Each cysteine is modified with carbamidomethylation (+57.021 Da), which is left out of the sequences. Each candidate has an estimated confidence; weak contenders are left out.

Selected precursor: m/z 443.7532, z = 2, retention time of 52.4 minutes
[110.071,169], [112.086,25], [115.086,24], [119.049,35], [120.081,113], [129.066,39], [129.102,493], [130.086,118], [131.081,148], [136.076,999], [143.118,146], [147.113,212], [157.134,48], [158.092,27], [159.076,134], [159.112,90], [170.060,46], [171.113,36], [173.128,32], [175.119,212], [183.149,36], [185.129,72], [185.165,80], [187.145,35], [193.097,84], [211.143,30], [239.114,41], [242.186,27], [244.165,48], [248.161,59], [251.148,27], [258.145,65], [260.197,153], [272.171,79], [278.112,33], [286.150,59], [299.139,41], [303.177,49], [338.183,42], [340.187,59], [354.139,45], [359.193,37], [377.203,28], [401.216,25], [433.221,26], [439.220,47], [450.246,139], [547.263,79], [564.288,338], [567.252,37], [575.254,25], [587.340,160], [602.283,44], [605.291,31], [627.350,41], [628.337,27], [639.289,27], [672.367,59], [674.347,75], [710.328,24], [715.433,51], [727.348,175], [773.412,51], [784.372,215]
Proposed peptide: ITGTIPER
Confidence: 80%
Other possibilities: none of these (confidence 20%)
Measured neutral mass: 885.492 Da
Matched peaks: 112.086 = imm(R-17) | 158.092 = y1-17 | 175.119 = y1 | 187.145 = a2 | 244.165 = a3 | 286.150 = y2-18 | 401.216 = y3 | 672.367 = y6 | 773.412 = y7
Apparently also in the isolation window: TGYNFQR (2+), giving 159.076 = b2 | 303.177 = y2 | 450.246 = y3 | 564.288 = y4 | 727.348 = y5 | 784.372 = y6

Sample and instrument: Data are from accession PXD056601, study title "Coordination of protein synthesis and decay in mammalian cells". Organism(s): Mus musculus. FASP digestion (TCEP reduction, iodoacetamide alkylation, trypsin/LysC), C18 StageTip desalting; nanoLC on 50 cm C18 column, 150 min gradient, Orbitrap Exploris 480, data-dependent HCD acquisition, label-free quantification. Proteins were subjected to digestion with trypsin. Data were collected with HCD fragmentation on Orbitrap Exploris 480.